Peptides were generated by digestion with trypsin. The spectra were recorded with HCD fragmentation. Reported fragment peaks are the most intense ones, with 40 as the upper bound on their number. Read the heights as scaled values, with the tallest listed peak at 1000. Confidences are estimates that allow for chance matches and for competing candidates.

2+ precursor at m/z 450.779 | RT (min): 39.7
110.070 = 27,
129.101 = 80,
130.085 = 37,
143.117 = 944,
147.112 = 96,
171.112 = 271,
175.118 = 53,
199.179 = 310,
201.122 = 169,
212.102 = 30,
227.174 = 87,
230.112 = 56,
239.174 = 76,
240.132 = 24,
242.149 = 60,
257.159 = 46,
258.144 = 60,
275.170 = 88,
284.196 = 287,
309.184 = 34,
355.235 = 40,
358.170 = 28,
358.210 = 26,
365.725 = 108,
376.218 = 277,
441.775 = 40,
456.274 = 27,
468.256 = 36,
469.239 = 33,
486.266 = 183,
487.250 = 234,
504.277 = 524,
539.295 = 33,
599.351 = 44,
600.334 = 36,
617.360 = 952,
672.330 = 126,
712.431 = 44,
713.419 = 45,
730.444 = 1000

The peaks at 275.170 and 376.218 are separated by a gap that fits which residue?
Between the peaks lies a gap of 101.048, matching threonine (T), for which the residue mass is 101.048.

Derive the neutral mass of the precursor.
899.543 Da, which is the difference m/z − 1.00728 multiplied by 2.

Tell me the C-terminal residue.
Lysine [K].

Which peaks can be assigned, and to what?
147.11 = y1 +K; 275.17 = y2 +Q; 376.22 = y3 +T; 504.28 = y4 +Q; 617.36 = y5 +I; 309.18 = y5++; 730.44 = y6 +L; 365.73 = y6++; 171.11 = b2 +GL; 284.20 = b3 +L; 129.10 = y1-H2O; 130.09 = y1-NH3; 257.16 = y2-H2O; 258.14 = y2-NH3; 358.21 = y3-H2O; 486.27 = y4-H2O; 487.25 = y4-NH3; 599.35 = y5-H2O; 600.33 = y5-NH3; 712.43 = y6-H2O; 713.42 = y6-NH3; 143.12 = a2; 441.78 = p-H2O++; 199.18 = internal LL-CO; 212.10 = internal QT-H2O; 227.17 = internal LL; 230.11 = internal QT; 242.15 = internal IQ; 355.24 = internal LIQ; 358.17 = internal QTQ

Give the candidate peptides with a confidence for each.
GLLIQTQK - 0.99

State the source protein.
RHTO0S06e01002g1_1 (RHTO0S_06e01002g, A0A061B2W1, Rhodotorula toruloides), residues 193 to 200 (shared; other genes: 2).